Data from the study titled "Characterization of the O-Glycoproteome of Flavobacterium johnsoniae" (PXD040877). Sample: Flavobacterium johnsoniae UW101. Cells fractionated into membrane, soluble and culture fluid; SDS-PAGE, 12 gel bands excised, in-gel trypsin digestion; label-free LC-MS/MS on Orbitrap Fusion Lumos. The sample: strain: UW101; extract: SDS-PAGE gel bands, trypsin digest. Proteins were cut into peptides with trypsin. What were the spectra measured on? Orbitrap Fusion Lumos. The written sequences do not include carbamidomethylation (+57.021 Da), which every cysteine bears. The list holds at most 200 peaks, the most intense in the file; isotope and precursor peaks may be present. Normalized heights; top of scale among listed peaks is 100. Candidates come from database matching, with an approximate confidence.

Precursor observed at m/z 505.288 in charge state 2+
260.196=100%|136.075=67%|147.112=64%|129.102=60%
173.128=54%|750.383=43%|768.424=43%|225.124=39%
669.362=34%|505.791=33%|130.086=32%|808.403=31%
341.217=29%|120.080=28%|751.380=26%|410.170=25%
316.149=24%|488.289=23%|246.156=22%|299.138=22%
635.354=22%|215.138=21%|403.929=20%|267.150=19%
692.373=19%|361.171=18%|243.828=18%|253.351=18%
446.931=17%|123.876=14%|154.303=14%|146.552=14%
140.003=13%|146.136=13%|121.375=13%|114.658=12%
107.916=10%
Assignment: (+26)-SKVFFDIK
Conf.: fairly high, 90%
Could also be: nothing close
PTMs: an acetaldehyde adduct on the N-terminus
Theoretical neutral mass: 1008.5644 Da
Matched intensity: 53%
From protein: Outer membrane transport energization protein ExbD (Fjoh_0492, A5FMP3)
Observed mass: 1008.561 Da
Stretches of unproven order: S1-K2
Annotation: 147.112 y1, 260.196 y2, 669.362 y5, 768.424 y6, 341.217 b3, 488.289 b4, 635.354 b5, 750.383 b6, 129.102 y1-H2O, 130.086 y1-NH3, 225.124 b2-NH3, 410.170 FFD internal, 120.080 immonium F, 751.380 b6 isotope